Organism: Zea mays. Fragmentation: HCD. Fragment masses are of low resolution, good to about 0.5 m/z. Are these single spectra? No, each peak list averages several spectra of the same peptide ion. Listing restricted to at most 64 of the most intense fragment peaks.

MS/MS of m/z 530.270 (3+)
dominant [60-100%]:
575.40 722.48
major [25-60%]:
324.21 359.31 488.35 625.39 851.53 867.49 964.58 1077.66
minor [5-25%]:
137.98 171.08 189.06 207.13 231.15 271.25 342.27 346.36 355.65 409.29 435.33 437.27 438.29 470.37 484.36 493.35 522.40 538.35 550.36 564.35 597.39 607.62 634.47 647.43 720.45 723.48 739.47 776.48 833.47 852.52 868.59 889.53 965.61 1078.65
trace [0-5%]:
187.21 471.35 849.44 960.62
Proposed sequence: STDAHLIEFSEALR
Confidence in the match: 99%
Could also be: none in contention
Modified residues: none
Cleavages seen: 8 of 13
Fragment matches: 575.40 [y5]; 722.48 [y6]; 851.53 [y7]; 488.35 [y4]; 964.58 [y8]; 359.31 [y3]; 625.39 [b6]; 867.49 [b8]; 1077.66 [y9]; 189.06 [b2]; 723.48 [y6 isotope]; 852.52 [y7 isotope]; 484.36 [a5]; 833.47 [y7-H2O]; 1078.65 [y9 isotope]; 965.61 [y8 isotope]; 171.08 [b2-H2O]; 597.39 [a6]; 868.59 [b8 isotope]; 470.37 [y4-H2O]; 271.25 [y2-NH3]; 720.45 [b7-H2O]; 342.27 [y3-NH3]; 634.47 [y11-H2O 2+]; 849.44 [b8-H2O]